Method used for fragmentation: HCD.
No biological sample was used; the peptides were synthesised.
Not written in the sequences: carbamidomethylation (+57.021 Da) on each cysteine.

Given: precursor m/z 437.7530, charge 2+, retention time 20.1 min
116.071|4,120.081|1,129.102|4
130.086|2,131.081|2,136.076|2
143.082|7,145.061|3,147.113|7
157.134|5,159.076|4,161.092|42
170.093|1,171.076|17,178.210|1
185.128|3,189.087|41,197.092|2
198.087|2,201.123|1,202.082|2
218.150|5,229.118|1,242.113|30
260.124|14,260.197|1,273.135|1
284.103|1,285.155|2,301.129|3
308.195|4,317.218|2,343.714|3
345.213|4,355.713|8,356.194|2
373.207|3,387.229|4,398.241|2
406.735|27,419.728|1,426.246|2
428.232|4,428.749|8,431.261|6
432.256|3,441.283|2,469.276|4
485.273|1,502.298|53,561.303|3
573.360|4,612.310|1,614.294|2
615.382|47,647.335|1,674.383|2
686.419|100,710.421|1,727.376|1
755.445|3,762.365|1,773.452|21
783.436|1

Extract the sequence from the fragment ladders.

With m/z 437.7530 and charge 2+, the precursor has a neutral mass of 873.491 Da.

Reading from the C-terminal end, the y series starts at water plus a proton (19.018):
y1 147.113: +128.095 = K
y2 218.150: +71.037 = A
y3 317.218: +99.068 = V
y4 431.261: +114.043 = N
y5 502.298: +71.037 = A
y6 615.382: +113.084 = L/I
y7 686.419: +71.037 = A
y8 773.452: +87.033 = S
Gap between the last y ion and the whole peptide (MH+): 101.05 = T

b series, N-terminal residue first, counted from a proton (1.007):
b2 189.087: +188.080 = a gap, perhaps G + M, or S + T
b3 260.124: +71.037 = A
b4 373.207: +113.083 = L/I

matched_peptide = TSAIANVAK; calculated_mass = 873.492 Da. Note that the steps do not separate L from I.

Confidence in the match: very high
Matched peaks: 129.102 -> y1-H2O+ | 130.086 -> y1-NH3+ | 131.081 -> internal SA-CO | 147.113 -> y1+ | 157.134 -> internal AI-CO | 159.076 -> internal SA | 161.092 -> a2+ | 171.076 -> b2-H2O+ | 185.128 -> internal AI | 189.087 -> b2+ | 201.123 -> y2-NH3+ | 218.150 -> y2+ | 242.113 -> b3-H2O+ | 260.124 -> b3+ | 285.155 -> internal ANV | 308.195 -> y6++ | 317.218 -> y3+ | 343.714 -> y7++ | 345.213 -> a4+ | 356.194 -> internal ANVA | 373.207 -> b4+ | 387.229 -> y8++ | 398.241 -> internal IANV | 428.749 -> p-H2O++ | 431.261 -> y4+ | 485.273 -> y5-NH3+ | 502.298 -> y5+ | 615.382 -> y6+ | 686.419 -> y7+ | 755.445 -> y8-H2O+ | 773.452 -> y8+